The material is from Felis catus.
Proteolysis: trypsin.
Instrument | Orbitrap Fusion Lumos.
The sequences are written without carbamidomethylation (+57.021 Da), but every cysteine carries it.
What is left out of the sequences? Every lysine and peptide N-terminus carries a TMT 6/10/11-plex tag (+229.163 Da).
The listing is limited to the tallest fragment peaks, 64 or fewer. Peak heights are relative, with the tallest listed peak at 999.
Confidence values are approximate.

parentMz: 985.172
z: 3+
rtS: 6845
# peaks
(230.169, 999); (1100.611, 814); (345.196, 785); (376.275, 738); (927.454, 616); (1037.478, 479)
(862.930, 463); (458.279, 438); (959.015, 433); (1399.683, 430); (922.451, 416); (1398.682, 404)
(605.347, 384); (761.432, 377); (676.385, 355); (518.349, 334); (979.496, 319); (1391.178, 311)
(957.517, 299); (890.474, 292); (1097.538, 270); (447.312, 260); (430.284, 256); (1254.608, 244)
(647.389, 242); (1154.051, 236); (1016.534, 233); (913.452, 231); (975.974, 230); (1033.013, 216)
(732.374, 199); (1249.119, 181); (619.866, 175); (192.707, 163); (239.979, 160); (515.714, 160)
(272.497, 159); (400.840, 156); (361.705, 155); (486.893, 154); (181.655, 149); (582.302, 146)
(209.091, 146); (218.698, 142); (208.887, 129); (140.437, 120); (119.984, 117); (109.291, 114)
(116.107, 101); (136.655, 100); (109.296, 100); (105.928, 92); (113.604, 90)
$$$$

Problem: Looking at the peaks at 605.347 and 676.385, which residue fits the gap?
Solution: Here the gap is 71.038, a match for alanine (A) with its residue mass of 71.037.

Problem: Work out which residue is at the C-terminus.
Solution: Lysine, symbol K.

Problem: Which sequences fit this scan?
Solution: DIFAMDDKSENEPIENEAAK
Chance of being right: 99%

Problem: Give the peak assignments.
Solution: 376.275: y1, 447.312: y2, 518.349: y3, 647.389: y4, 761.432: y5, 890.474: y6, 1100.611: y8, 959.015: y13²⁺, 1016.534: y14²⁺, 345.196: b1, 458.279: b2, 605.347: b3, 676.385: b4, 922.451: b6, 1037.478: b7, 862.930: b11²⁺, 927.454: b12²⁺, 975.974: b13²⁺, 1154.051: b16²⁺, 430.284: a2, 979.496: parent-NH3³⁺, 230.169: whole tag

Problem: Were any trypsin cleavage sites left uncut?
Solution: The chain stayed uncut after K8, which makes 1.

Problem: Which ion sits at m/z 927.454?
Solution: The ion at m/z 927.454 is b12²⁺, corresponding to the first 12 residues (DIFAMDDKSENE), charge 2+.

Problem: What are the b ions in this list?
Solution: b1, b2, b3, b4, b6, b7, b11, b12, b13 and b16.

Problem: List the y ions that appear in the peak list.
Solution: y1, y2, y3, y4, y5, y6, y8, y13 and y14.